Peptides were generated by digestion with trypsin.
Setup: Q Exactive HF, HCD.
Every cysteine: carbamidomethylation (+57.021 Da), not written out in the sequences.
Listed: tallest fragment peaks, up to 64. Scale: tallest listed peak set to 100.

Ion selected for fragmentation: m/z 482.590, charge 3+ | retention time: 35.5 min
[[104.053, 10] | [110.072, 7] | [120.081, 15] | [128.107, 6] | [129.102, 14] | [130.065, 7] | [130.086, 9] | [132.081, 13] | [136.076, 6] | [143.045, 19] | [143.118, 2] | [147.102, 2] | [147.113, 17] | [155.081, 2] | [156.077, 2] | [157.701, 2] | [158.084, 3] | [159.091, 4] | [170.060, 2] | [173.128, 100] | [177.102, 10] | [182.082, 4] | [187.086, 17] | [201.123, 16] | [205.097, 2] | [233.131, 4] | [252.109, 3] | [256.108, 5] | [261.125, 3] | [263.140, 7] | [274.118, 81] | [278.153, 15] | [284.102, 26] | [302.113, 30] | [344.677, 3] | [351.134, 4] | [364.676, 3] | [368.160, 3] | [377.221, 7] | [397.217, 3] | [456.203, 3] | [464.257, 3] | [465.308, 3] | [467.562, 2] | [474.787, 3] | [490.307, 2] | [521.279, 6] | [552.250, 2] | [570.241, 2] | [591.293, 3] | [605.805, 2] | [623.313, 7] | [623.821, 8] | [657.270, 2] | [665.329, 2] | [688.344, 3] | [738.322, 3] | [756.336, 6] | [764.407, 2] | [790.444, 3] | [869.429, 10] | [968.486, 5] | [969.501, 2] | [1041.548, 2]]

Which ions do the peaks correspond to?
immonium M at 104.053 | immonium H at 110.072 | immonium F at 120.081 | y1-H2O at 129.102 | y1-NH3 at 130.086 | y1 at 147.113 | a2 at 173.128 | b2 at 201.123 | internal-GGH at 252.109 | y2-NH3 at 261.125 | y2 at 278.153 | y3 at 377.221 | y8(2+) at 464.257 | y4 at 490.307 | y10(2+) at 521.279 | y7 at 790.444 | y10 at 1041.548

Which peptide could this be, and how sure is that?
- SLGFGGHNSVIVMK: secure, 99%

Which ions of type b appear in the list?
b2.

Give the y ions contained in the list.
y1, y2, y3, y4, y7, y8 and y10.

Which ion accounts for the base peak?
m/z 173.128 = a2; the first 2 residues (SL), charge 1+, minus CO.